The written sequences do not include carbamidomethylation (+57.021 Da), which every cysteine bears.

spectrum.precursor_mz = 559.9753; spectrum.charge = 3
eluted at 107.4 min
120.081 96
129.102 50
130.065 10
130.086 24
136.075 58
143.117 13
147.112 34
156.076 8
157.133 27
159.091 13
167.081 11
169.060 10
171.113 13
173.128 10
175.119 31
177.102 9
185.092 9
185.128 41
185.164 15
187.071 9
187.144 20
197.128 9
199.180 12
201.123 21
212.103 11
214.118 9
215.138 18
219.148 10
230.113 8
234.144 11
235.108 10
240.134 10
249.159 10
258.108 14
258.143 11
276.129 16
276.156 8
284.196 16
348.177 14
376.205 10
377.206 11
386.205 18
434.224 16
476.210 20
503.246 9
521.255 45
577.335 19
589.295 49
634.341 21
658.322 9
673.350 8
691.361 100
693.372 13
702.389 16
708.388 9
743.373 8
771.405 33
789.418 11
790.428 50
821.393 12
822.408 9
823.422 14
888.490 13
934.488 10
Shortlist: {"IPTYNISVVGLSGTEK": "95%"}
Elemental formula: C75H124N18O25
Theoretical neutral mass: 1676.8985 Da
Bond coverage: 11 of 15
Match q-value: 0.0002
Precursor neutral mass: 1676.904 Da
Order not shown by the fragments: I1-N5
Fragment ions:
120.081 96 "?"
129.102 50 "y1-H2O+"
130.065 10 "?"
130.086 24 "y1-NH3+"
136.075 58 "immonium Y"
143.117 13 "internal GL-CO"
147.112 34 "y1+"
156.076 8 "?"
157.133 27 "?"
159.091 13 "?"
167.081 11 "?"
169.060 10 "?"
171.113 13 "internal GL"
173.128 10 "internal IS-CO"
175.119 31 "?"
177.102 9 "?"
185.092 9 "?"
185.128 41 "?"
185.164 15 "?"
187.071 9 "?"
187.144 20 "?"
197.128 9 "?"
199.180 12 "?"
201.123 21 "internal IS"
212.103 11 "?"
214.118 9 "?"
215.138 18 "?"
219.148 10 "?"
230.113 8 "?"
234.144 11 "?"
235.108 10 "?"
240.134 10 "?"
249.159 10 "?"
258.108 14 "?"
258.143 11 "y2-H2O+"
276.129 16 "?"
276.156 8 "y2+"
284.196 16 "a3+"
348.177 14 "?"
376.205 10 "?"
377.206 11 "y3+"
386.205 18 "?"
434.224 16 "y4+"
476.210 20 "internal PTYN"
503.246 9 "y5-H2O+"
521.255 45 "y5+"
577.335 19 "?"
589.295 49 "b5+"
634.341 21 "y6+"
658.322 9 "?"
673.350 8 "y7-H2O+"
691.361 100 "y7+"
693.372 13 "?"
702.389 16 "b6+"
708.388 9 "?"
743.373 8 "?"
771.405 33 "b7-H2O+"
789.418 11 "b7+"
790.428 50 "y8+"
821.393 12 "?"
822.408 9 "?"
823.422 14 "?"
888.490 13 "b8+"
934.488 10 "?"

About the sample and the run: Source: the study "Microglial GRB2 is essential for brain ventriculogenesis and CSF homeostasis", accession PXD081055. Species sampled: Mus musculus. Sample conditions: material: whole brain; genotype: wild type (Grb2 fl/fl control). Proteins were digested with trypsin. The instrument in this experiment was Q Exactive Plus; ions were fragmented by HCD.